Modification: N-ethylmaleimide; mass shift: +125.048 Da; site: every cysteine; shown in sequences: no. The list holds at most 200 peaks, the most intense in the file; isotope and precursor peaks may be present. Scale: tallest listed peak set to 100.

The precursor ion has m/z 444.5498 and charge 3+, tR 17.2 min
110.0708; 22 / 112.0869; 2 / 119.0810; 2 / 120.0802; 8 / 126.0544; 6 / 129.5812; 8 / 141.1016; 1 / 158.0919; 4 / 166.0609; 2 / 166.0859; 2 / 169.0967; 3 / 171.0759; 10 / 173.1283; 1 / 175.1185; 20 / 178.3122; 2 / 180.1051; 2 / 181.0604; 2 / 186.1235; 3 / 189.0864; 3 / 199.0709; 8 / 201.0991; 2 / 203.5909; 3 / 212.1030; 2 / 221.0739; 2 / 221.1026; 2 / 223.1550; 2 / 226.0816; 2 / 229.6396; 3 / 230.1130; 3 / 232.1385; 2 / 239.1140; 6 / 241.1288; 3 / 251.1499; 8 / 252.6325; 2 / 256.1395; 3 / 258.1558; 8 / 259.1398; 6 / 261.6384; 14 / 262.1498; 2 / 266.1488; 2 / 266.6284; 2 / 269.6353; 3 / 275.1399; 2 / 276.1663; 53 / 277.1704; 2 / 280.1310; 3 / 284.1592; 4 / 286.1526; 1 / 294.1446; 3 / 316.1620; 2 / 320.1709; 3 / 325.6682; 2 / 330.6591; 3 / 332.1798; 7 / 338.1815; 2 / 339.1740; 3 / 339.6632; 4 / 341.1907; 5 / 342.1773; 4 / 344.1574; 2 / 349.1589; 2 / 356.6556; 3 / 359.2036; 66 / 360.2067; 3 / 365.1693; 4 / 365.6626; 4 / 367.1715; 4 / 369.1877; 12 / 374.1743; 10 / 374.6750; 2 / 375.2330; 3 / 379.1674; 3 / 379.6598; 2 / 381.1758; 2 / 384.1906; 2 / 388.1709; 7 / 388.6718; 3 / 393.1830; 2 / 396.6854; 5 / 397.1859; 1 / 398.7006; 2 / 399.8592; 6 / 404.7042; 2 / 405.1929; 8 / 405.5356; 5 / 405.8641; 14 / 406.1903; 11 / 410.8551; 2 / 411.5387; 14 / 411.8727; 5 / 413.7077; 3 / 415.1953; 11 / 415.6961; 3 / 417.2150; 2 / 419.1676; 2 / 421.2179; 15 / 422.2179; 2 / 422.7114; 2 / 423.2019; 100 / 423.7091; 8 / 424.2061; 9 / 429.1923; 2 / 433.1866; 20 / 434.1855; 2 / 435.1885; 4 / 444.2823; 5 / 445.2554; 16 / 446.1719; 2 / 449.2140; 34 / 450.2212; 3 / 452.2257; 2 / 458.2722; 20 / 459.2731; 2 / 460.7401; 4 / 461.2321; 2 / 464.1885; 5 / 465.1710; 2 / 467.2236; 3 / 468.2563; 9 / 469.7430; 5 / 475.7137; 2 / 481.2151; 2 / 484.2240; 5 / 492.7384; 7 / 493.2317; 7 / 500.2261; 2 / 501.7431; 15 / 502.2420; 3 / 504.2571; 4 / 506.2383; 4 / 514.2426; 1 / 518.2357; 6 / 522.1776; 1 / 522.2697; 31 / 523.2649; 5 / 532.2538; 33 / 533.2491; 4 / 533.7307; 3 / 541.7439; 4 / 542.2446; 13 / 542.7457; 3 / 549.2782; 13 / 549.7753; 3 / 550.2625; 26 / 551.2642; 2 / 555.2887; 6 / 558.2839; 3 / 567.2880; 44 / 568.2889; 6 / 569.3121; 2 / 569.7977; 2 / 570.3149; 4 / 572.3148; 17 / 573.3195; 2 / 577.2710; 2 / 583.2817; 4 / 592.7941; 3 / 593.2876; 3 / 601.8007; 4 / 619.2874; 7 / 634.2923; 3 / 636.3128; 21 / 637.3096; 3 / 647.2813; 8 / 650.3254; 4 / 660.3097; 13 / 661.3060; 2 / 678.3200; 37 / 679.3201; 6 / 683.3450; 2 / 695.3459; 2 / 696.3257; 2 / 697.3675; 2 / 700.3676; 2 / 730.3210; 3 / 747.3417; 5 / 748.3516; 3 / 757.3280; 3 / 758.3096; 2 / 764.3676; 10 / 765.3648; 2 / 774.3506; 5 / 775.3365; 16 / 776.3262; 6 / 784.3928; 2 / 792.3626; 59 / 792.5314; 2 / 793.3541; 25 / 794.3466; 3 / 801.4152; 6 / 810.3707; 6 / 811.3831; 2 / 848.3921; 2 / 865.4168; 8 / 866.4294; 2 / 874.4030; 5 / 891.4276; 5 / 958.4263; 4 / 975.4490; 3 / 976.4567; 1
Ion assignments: imm. H = 110.07, imm. R-NH3 = 112.09, y2-H2O 2+ = 129.58, y1-NH3 = 158.09, y1 = 175.12, y3-CH4SO 2+ = 180.11, a2 = 189.09, b2-H2O = 199.07, y3-NH3 2+ = 203.59, y3 2+ = 212.10, int HT-H2O = 221.10, int IH-CO = 223.16, y4-CH4SO 2+ = 229.64, int TQ = 230.11, int HT = 239.11, int IH = 251.15, y4-H2O 2+ = 252.63, y2-H2O = 258.16, y2-NH3 = 259.14, y4 2+ = 261.64, y2 = 276.17, y2 iso1 = 277.17, int SIH-H2O = 320.17, int SIH = 338.18, b6-H2O 2+ = 339.66, int QNV = 342.18, int TQN = 344.16, int HTQ-H2O = 349.16, y3-CH4SO = 359.20, y3-CH4SO iso1 = 360.21, int HTQ = 367.17, y6-NH3 2+ = 374.17, y6-NH3 2+ iso1 = 374.68, b7-H2O 2+ = 396.69, b7-H2O 2+ iso1 = 397.19, y3-H2O = 405.19, y3 = 423.20, y3 iso1 = 424.21, b4-H2O = 449.21, b4-H2O iso1 = 450.22, y4-CH4SO = 458.27, y4-CH4SO iso1 = 459.27, b4 = 467.22, y8-CH4SO 2+ = 469.74, int HTQN = 481.22, y8-H2O 2+ = 492.74, y8-NH3 2+ = 493.23, y8 2+ = 501.74, y8 2+ iso1 = 502.24, y4-H2O = 504.26, y4 = 522.27, y9-H2O 2+ = 549.28, y9-H2O 2+ iso1 = 549.78, b5-H2O = 550.26, b5-H2O iso1 = 551.26, y9 2+ = 558.28, y10-CH4SO 2+ = 569.80, y5-CH4SO = 572.31, y5-CH4SO iso1 = 573.32, y10-H2O 2+ = 592.79, y10-NH3 2+ = 593.29, y10 2+ = 601.80, y5-NH3 = 619.29, y5 = 636.31, b6-H2O = 678.32, b6-H2O iso1 = 679.32, b6 = 696.33, y6-CH4SO = 700.37, y6-NH3 = 747.34, y6-NH3 iso1 = 748.35, y6 = 764.37, y6 iso1 = 765.36, b7-H2O = 792.36, b7-NH3 = 793.35, y7-CH4SO = 801.42, b7 = 810.37, y7-NH3 = 848.39, y7 = 865.42, b8-H2O = 891.43
Peptide candidates:
#1 ESIHTQNVM(ox)TR 99%
Modified residues: oxidation on M9 | Share of listed intensity explained: 59% | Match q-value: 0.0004 | Order not fixed by the main ion series: none

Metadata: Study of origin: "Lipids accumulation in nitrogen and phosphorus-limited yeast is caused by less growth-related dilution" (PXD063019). The study covers Yarrowia lipolytica and Rhodotorula toruloides. The sample: strain: IFO0880; material: cells; method: label-free data-dependent acquisition, Orbitrap Fusion Lumos. Protease used: trypsin. Method used for fragmentation: HCD.